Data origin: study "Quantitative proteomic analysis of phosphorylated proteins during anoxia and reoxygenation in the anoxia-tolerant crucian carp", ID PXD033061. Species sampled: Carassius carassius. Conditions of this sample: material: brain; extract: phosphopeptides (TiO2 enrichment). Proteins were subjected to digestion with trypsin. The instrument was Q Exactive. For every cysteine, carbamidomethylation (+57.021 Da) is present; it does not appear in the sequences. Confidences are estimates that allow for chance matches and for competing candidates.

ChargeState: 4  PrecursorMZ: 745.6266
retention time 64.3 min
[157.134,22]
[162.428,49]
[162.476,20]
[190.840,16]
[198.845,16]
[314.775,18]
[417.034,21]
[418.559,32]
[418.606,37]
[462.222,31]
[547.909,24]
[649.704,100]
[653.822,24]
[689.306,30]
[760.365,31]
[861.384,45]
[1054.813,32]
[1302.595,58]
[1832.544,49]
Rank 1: ALSDHHVYLEGTLLKPNMVTAGHSCTK (60%)
Precursor neutral mass: 2978.477 Da
Fragment ions: 1302.595 y12 | 861.384 y8 | 760.365 b7 | 462.222 b8²⁺ | 689.306 y6 | 157.134 a2